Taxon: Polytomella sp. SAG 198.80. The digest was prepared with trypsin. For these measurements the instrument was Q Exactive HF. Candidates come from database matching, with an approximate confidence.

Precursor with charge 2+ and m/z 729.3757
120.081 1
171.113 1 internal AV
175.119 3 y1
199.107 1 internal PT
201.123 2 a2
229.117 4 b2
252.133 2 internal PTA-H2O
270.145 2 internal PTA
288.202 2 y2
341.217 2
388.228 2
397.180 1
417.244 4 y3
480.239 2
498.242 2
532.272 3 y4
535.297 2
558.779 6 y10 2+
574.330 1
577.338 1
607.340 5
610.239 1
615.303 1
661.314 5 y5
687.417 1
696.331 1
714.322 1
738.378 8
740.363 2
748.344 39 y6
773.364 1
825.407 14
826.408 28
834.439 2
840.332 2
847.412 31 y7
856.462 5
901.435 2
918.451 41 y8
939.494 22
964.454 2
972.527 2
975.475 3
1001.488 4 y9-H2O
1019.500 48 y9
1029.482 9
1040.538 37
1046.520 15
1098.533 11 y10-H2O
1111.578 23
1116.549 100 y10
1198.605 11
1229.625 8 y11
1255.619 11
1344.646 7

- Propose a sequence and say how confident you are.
  1. IDLPTAVSEDELR (confidence 0.99)

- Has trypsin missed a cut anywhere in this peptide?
  None present.